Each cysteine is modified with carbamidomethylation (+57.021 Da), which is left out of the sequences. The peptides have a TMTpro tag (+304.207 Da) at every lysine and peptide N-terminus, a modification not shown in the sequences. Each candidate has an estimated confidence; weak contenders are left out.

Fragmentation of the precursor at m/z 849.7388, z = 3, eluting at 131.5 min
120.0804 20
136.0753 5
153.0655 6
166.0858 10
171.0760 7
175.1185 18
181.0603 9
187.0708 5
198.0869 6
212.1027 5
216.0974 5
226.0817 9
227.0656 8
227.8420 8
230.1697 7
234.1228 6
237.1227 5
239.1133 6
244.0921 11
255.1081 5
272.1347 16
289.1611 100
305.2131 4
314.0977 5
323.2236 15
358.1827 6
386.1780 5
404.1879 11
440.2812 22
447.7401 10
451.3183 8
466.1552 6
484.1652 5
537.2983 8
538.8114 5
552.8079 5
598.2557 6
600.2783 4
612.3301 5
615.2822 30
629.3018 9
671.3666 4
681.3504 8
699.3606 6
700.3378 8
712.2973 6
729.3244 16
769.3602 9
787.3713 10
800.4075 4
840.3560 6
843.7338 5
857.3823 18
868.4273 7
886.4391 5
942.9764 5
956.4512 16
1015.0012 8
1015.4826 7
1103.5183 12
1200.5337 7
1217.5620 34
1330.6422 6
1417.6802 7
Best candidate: QDSSTGSYSINFVQNPNN(+0.98)NR, probability 0.98
Monoisotopic mass: 2546.1958 Da
Bond coverage: 11 of 19
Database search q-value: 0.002
Species: Homo sapiens
Measured neutral mass: 2546.195 Da
Ions assigned: F immonium (120.0804), Y immonium (136.0753), y1 (175.1185), internal-NP (212.1027), y2-NH3 (272.1347), y2 (289.1611), whole tag (305.2131), y3-H2O (386.1780), y3 (404.1879), y5-NH3 (598.2557), y5 (615.2822), y12-H2O^2+ (700.3378), y6-NH3 (712.2973), y6 (729.3244), y7-NH3 (840.3560), p-H2O^3+ (843.7338), y7 (857.3823), y8 (956.4512), y9 (1103.5183), b9-NH3 (1200.5337), b9 (1217.5620), b10 (1330.6422), y12 (1417.6802)

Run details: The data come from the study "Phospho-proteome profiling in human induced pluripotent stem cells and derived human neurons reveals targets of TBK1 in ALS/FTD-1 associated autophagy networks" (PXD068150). The sample under study is from Homo sapiens. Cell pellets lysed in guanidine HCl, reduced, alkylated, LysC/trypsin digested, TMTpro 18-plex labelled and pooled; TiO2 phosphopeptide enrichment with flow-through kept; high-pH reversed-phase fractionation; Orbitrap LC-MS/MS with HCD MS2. Conditions of this sample: method: TMTpro 18-plex, Orbitrap HCD MS2. Cleavage enzyme: trypsin. How were the ions fragmented? By HCD.